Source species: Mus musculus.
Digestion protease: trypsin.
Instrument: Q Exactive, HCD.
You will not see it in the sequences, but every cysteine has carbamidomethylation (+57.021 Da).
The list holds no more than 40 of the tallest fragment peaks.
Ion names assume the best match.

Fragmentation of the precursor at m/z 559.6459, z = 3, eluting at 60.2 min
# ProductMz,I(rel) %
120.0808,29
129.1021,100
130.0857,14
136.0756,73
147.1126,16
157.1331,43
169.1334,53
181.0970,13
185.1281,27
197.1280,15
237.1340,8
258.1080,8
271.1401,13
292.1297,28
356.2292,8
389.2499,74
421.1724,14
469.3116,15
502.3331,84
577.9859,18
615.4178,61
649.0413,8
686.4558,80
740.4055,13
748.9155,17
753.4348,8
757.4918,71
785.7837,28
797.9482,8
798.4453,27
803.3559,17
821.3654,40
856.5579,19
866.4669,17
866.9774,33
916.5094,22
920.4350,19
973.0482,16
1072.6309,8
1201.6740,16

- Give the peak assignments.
  147.1126: y1+ +K, 389.2499: y2+ +K(gg), 502.3331: y3+ +L, 615.4178: y4+ +L, 686.4558: y5+ +A, 757.4918: y6+ +A, 856.5579: y7+ +V, 1072.6309: y9+ +SE, 1201.6740: y10+ +E, 185.1281: b2+ +LA, 821.3654: b7+, 920.4350: b8+ +V, 129.1021: y1-H2O+, 130.0857: y1-NH3+, 803.3559: b7-H2O+, 157.1331: a2+, 258.1080: internal-QE, 292.1297: internal-YQ, 356.2292: internal-LK(gg), 421.1724: internal-YQE, 469.3116: internal-LLK(gg), 136.0756: imm. Y

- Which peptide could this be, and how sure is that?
  LAYQESEVAALLK(gg)K
Assignment confidence: 99%

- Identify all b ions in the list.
  b2, b7 and b8.

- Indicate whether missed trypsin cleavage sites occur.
  Zero missed sites.